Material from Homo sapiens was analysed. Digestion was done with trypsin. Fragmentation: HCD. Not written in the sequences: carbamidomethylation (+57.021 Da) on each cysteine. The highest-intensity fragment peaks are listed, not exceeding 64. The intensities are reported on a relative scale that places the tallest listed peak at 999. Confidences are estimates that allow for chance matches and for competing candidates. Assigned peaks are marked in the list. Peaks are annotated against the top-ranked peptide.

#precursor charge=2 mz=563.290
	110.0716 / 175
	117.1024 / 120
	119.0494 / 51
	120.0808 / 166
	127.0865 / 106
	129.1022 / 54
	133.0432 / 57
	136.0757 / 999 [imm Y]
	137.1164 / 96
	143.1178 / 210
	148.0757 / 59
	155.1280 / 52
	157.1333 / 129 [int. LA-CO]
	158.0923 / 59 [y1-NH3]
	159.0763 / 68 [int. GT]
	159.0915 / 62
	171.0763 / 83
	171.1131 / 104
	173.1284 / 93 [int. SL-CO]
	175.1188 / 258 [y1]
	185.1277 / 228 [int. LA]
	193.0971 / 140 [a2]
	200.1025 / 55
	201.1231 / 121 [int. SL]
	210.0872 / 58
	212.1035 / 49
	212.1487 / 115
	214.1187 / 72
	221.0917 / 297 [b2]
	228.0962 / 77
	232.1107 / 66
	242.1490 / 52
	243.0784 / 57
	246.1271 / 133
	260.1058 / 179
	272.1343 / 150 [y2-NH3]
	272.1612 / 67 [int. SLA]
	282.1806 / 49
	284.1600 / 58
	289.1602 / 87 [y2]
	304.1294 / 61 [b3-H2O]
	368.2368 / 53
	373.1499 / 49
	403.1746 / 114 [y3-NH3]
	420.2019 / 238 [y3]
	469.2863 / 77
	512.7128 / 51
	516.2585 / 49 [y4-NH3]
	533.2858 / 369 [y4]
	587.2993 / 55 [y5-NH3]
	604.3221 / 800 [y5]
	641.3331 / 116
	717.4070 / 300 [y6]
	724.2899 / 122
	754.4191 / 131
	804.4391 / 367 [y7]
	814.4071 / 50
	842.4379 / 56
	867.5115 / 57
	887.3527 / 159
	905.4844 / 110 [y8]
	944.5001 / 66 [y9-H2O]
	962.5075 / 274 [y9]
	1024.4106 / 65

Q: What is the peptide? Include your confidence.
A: YGTSLALMNR
Chance of being right: 99%